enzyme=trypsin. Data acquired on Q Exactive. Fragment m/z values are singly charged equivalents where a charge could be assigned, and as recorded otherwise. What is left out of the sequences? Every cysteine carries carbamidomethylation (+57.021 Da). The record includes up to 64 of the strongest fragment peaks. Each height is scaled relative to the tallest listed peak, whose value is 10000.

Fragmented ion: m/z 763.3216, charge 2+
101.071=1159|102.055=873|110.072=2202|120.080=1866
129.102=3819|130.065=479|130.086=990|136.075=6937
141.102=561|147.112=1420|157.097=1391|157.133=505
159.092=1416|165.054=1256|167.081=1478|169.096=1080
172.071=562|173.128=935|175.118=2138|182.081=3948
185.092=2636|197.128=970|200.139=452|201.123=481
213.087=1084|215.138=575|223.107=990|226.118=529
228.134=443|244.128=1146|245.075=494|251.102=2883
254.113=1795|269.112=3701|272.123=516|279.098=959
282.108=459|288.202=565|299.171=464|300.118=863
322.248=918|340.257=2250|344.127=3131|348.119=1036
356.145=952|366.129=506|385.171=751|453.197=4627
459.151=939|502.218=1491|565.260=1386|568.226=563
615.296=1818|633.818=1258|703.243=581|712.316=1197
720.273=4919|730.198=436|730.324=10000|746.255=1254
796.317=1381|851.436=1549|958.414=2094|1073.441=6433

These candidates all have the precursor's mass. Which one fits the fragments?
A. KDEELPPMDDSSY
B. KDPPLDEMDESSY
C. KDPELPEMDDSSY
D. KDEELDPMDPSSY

Choice D, KDEELDPMDPSSY. Number of matched b and y ions: 6 for A, 4 for B, 4 for C and 12 for D.

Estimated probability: 99%
Peaks accounted for: 102.055 is Imm-E; 136.075 is Imm-Y; 157.097 is int(PS-CO); 167.081 is int(PS-H2O); 182.081 is y1; 185.092 is int(PS); 213.087 is int(DP); 226.118 is b2-H2O; 244.128 is b2; 245.075 is int(DE); 251.102 is y2-H2O; 254.113 is int(PSS-H2O); 269.112 is y2; 272.123 is int(PSS); 282.108 is int(DPS-H2O); 300.118 is int(DPS); 344.127 is int(DPM); 356.145 is y3; 453.197 is y4; 459.151 is int(DPMD); 502.218 is b4; 568.226 is y5; 615.296 is b5; 712.316 is b6-H2O; 730.324 is b6; 796.317 is y7; 958.414 is b8; 1073.441 is b9